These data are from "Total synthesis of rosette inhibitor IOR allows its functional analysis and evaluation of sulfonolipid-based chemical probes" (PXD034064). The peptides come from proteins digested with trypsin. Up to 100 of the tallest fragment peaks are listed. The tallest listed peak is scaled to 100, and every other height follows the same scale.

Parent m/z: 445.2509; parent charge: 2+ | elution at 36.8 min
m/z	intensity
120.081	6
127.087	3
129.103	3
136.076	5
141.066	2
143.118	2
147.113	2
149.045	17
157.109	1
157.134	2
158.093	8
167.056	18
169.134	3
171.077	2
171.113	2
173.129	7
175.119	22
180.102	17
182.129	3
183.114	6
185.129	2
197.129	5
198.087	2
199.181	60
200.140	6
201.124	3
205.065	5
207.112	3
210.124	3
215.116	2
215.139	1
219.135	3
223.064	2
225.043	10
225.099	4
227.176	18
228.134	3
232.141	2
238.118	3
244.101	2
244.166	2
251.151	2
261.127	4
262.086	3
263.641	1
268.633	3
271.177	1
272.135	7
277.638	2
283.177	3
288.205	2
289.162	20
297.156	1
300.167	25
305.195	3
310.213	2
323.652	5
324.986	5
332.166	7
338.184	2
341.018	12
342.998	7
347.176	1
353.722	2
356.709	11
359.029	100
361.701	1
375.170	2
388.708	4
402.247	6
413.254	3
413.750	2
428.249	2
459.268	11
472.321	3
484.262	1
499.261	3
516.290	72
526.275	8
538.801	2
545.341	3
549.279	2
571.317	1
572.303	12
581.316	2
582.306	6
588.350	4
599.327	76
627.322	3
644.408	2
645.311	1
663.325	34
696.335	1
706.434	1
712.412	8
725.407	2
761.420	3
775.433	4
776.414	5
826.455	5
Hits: {"LLM(ox)GGIGGR": 0.99}
Modifications: oxidation on M3 | Molecular formula: C37H68N12O11S | Calculated monoisotopic mass: 888.4851 Da | Cleavages seen: 8 of 8 | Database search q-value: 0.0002 | Order taken from the database: none
Assignments:
y1-18 157.11
y1-17 158.09
y1 175.12
a2 199.18
y2-17 215.12
b2 227.18
internal GGI 228.13
y2 232.14
internal M(ox)GG 262.09
y3-17 272.14
y3 289.16
y7-64^2 300.17
b3-64 310.21
y7-17^2 323.65
y7^2 332.17
y8-64^2 356.71
internal LM(ox)GG 375.17
y8^2 388.71
y4 402.25
precursor-64^2 413.25
y5 459.27
y6-17 499.26
y6 516.29
y7-64 599.33
y7 663.33
y8-64 712.41
y8 776.41